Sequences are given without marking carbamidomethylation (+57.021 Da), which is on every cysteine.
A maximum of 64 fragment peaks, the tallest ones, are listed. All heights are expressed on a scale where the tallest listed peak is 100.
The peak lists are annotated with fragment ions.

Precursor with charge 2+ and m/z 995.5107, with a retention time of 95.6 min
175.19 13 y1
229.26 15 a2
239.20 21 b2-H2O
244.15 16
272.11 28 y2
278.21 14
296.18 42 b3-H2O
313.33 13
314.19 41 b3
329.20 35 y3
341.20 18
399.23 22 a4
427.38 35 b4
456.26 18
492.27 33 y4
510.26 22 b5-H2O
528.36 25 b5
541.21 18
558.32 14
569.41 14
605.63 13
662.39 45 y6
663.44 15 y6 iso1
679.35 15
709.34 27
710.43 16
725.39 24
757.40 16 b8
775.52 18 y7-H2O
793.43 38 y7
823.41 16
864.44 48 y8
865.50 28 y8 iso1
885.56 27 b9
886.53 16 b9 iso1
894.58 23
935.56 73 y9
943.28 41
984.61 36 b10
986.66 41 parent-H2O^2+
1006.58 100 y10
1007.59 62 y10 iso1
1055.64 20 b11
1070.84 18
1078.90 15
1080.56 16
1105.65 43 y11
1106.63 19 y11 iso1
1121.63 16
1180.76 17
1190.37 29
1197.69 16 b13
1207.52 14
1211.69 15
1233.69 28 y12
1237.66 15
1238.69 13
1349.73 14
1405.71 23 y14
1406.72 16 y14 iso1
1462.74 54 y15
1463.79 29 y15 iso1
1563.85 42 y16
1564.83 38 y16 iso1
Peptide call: [+42.0106]-LTGITGGDQVAAAMGIYGPR (0.80)

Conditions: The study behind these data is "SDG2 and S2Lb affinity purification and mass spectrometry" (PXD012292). The sample under study is from Arabidopsis thaliana. Digest: trypsin. Instrument used: Orbitrap Fusion. Fragment m/z values are accurate only to about 0.5.